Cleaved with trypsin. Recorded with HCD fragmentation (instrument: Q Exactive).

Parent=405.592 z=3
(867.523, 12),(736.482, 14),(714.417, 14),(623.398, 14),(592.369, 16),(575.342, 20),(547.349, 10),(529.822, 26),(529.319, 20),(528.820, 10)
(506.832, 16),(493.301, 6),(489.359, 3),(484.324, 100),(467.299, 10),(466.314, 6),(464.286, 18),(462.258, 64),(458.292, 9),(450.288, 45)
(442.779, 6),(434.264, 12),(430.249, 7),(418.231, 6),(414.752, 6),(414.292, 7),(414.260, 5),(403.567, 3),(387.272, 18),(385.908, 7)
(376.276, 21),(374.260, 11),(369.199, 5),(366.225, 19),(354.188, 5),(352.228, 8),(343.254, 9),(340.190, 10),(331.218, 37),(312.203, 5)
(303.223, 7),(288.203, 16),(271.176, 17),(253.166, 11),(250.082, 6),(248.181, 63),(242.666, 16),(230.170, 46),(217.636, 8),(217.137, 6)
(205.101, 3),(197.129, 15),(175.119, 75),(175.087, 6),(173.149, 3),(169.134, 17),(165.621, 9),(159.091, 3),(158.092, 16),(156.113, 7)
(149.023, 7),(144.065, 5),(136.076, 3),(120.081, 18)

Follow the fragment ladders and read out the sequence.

Neutral mass 1213.754 Da (precursor m/z 405.592, 3+).

Series: y; read from: C-terminus; start: water plus a proton (19.018):
y1 175.119: +156.101 = R
y2 288.203: +113.084 = L/I
y3 387.272: +99.069 = V
y4 484.324: +97.052 = P
Interval from the last y ion to the full peptide (MH+): 730.44 = residues not identified by this step

Reading the b ions from the N-terminus, with a proton (1.007) as the start:
b1 331.218: +330.211 = T with the terminal +229.16
b2 462.258: +131.040 = M
b3 575.342: +113.084 = L/I

b 575.342 plus y 484.324 differs from the neutral mass plus two protons by 156.10 = R

The matched sequence, [TMT6plex]-TMLRPVLR, has a theoretical mass of 1213.753 Da. Note that the steps do not separate L from I.

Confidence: 99%
Ions assigned: 158.092 = y1-NH3; 169.134 = internal PV-CO; 175.119 = y1; 197.129 = internal PV; 230.170 = whole tag; 242.666 = y4^2+; 271.176 = y2-NH3; 288.203 = y2; 303.223 = a1; 312.203 = y5-NH3^2+; 331.218 = b1; 366.225 = b4^2+; 387.272 = y3; 414.752 = b5^2+; 434.264 = a2; 442.779 = y7^2+; 462.258 = b2; 464.286 = b6^2+; 466.314 = y4-H2O; 467.299 = y4-NH3; 484.324 = y4; 547.349 = a3; 575.342 = b3; 623.398 = y5-NH3; 714.417 = b4-NH3; 736.482 = y6-NH3; 867.523 = y7-NH3